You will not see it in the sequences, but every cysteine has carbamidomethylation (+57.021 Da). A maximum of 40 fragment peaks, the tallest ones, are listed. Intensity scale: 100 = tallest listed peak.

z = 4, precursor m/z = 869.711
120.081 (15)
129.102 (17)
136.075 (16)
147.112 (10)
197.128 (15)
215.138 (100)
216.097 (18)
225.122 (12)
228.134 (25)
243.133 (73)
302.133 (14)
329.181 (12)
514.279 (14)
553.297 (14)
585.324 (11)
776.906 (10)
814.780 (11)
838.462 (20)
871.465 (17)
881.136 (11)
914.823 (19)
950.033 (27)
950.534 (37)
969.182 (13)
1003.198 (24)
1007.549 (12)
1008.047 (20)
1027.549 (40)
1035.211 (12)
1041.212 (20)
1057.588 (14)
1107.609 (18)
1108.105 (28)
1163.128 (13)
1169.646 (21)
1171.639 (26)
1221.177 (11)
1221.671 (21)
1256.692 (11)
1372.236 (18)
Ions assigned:
147.11,y1
1169.65,y10
585.32,y10++
950.03,y17++
1007.55,y18++
1107.61,y20++
1171.64,y21++
1221.18,y22++
1256.69,y23++
881.14,y24+++
914.82,y25+++
969.18,y26+++
243.13,b2
129.10,y1-H2O
1163.13,y21-NH3++
225.12,b2-H2O
553.30,b5-H2O
215.14,a2
216.10,int NT
228.13,int IN
302.13,int TEA
329.18,int INT
120.08,immonium F
136.08,immonium Y
950.53,y17++ iso1
1008.05,y18++ iso1
1108.11,y20++ iso1
1221.67,y22++ iso1
Peptide call: EIINTYTEAVQTVDPFKATGKPHTLWVAFAK (confidence 90%)
Molecular formula: C162H247N39O46
Intensity explained: 74%
Bond coverage: 12 of 30
Protein: Pre-mRNA-splicing factor SYF1 (XAB2, Q9HCS7)
Location: 373-403
Taxon: Homo sapiens
Neutral mass: 3474.815 Da

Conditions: The sample was obtained from Homo sapiens. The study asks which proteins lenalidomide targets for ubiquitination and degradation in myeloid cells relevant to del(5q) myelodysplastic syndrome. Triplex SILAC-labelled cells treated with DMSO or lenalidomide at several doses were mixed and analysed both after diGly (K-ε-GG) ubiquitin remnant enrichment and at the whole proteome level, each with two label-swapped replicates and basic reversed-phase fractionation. Sample conditions: extract: whole proteome; method: triplex SILAC (light/medium/heavy), basic reversed-phase fractionation, Q Exactive; silac mix: light lenalidomide 1 uM, medium lenalidomide 10 uM, heavy DMSO; fraction: 06. The protease here was trypsin. The method of fragmentation was HCD.